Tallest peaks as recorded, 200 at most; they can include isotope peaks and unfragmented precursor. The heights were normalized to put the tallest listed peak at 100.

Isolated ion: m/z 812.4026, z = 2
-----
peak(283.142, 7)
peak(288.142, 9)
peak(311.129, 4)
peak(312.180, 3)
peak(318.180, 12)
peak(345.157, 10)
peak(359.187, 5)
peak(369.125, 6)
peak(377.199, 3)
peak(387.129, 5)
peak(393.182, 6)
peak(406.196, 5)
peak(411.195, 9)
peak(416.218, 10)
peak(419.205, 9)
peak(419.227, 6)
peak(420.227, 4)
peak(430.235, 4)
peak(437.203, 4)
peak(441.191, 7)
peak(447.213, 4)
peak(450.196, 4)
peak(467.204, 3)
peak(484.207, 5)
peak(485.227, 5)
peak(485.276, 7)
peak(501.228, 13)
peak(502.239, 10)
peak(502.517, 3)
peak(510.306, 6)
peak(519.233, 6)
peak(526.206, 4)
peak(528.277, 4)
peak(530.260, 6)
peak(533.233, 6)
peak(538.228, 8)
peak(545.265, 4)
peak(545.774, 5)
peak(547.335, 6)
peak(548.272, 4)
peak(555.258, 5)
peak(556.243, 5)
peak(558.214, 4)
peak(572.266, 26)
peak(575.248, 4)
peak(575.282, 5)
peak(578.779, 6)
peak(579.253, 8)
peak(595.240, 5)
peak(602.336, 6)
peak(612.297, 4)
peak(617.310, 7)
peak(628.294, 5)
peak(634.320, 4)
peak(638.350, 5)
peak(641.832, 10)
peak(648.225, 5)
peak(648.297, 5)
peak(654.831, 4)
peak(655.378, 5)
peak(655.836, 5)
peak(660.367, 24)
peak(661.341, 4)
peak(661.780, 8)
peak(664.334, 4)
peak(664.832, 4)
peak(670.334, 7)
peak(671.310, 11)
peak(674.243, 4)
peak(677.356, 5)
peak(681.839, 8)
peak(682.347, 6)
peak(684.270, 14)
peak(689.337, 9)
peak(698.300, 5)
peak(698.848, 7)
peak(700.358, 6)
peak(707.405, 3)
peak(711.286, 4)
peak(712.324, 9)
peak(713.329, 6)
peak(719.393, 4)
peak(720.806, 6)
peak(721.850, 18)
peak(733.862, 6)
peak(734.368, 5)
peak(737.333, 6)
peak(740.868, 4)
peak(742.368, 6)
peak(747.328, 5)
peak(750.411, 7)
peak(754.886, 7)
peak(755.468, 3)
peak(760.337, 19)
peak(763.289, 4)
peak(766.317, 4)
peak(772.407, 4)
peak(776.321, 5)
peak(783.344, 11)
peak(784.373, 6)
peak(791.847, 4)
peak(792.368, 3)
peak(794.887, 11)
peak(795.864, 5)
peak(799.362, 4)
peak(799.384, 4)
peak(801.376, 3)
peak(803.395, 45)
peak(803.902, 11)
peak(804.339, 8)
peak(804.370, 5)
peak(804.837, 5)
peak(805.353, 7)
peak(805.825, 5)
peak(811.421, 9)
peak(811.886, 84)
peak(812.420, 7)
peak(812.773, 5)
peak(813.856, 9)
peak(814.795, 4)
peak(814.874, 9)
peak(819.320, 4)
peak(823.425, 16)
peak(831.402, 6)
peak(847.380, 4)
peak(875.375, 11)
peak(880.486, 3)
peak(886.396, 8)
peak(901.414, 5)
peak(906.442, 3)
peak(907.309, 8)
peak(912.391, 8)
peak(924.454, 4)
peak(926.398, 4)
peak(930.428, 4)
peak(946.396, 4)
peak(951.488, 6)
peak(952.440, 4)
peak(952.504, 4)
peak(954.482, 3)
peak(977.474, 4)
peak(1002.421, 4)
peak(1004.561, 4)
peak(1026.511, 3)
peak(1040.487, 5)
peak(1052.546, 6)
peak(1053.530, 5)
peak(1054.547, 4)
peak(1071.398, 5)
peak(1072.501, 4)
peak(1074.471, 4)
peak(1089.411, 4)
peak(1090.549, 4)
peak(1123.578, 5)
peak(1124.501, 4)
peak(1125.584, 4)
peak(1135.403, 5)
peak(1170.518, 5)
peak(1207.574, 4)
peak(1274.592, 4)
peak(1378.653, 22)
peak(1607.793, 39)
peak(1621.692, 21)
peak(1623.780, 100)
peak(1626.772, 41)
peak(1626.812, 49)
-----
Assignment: DISGQATQYLQTGNK
Match confidence: very strong
Formula: C68H110N20O26
Explained intensity: 17%
Backbone bonds with an ion: 9 of 14
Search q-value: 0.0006
Order not shown by the fragments: I2-S3, G4-Q5, L10-Q11, G13-K15
Annotated peaks:
y3 +GNK 318.180
y4 +T 419.227
y6 +LQ 660.367
y7 +Y 823.425
y8 +Q 951.488
y9 +T 1052.546
y10 +A 1123.578
y12^2 +GQ 654.831
y14^2 +IS 754.886
b5 501.228
b6 +A 572.266
b8 +TQ 801.376
y5-NH3 530.260
y11-H2O^2 617.310
y13-NH3 1378.653
y13-H2O^2 689.337
b5-NH3 484.207
parent-H2O^2 803.395
parent-H2O^2 iso1 803.902

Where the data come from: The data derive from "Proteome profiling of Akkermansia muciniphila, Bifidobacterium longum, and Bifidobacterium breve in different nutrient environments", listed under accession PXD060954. Source organism: Akkermansia muciniphila ATCC BAA-835. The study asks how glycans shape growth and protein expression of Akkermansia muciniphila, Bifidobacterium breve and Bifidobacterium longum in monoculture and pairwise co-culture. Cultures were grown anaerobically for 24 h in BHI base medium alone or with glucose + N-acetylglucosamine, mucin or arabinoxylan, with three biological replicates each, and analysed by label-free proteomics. Digestion: trypsin. Spectra from timsTOF Pro.